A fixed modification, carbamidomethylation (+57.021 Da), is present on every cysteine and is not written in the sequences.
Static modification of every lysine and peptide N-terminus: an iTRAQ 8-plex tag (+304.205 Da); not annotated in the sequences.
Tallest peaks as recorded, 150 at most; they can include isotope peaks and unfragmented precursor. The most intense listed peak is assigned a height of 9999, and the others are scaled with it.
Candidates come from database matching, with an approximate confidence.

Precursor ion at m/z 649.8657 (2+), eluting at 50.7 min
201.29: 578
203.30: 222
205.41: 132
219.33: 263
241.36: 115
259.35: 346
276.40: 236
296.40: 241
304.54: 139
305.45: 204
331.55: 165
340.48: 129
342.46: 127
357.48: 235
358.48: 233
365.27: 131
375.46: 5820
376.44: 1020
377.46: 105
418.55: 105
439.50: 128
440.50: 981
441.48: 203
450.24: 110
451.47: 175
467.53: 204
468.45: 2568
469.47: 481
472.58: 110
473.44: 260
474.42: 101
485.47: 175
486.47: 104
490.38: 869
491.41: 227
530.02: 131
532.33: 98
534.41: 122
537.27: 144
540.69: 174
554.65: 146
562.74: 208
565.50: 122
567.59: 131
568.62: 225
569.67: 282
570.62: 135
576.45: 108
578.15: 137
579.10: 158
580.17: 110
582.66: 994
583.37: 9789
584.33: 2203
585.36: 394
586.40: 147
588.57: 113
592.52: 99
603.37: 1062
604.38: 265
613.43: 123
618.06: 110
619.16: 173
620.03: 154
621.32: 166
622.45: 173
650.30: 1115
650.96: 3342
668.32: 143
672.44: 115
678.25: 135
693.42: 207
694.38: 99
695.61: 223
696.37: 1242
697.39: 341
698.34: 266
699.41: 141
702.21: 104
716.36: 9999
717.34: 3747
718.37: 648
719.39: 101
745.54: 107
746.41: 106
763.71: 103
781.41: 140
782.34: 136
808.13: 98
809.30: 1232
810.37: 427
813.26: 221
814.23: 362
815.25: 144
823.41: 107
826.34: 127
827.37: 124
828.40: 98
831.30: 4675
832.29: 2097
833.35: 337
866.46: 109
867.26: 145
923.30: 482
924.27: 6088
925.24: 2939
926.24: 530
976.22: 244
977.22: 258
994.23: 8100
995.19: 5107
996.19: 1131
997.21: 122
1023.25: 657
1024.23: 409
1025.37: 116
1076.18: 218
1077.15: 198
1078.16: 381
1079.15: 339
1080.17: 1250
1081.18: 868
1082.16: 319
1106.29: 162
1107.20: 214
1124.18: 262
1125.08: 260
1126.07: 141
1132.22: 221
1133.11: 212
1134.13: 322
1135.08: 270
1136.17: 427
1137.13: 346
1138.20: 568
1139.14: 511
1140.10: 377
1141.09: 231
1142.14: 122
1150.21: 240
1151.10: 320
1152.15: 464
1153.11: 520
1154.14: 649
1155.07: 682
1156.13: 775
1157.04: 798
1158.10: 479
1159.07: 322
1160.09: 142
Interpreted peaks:
375.46	y3
490.38	y4
603.37	y5
716.36	y6
831.30	y7
468.45	b1
583.37	b2
696.37	b3
809.30	b4
924.27	b5
440.50	a1
376.44	y3 13C
469.47	b1 13C
491.41	y4 13C
584.33	b2 13C
604.38	y5 13C
697.39	b3 13C
717.34	y6 13C
810.37	b4 13C
832.29	y7 13C
925.24	b5 13C
Best candidate: YDLLDVTR
Chance of being right: 99%
Chemical formula: C51[13C]7H95N14[15N]O18
Calculated mass: 1297.7185 Da
Error: -1.2 ppm
Cleavages seen: 5 of 7
Source protein: Alpha-N-acetylglucosaminidase (Naglu, D3ZZL3)
Position in protein: 556-563
Observed mass: 1297.717 Da
Order not shown by the fragments: V6-R8

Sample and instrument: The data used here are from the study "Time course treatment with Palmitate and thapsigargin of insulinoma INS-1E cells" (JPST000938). Species sampled: Rattus rattus. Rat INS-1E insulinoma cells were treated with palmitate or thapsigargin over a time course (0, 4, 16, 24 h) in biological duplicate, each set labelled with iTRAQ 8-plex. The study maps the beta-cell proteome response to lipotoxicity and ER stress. The enzyme used for digestion was trypsin. Instrument and fragmentation method: LTQ Orbitrap Velos, CID. Fragments were measured at unit resolution, so match them within 0.5 m/z.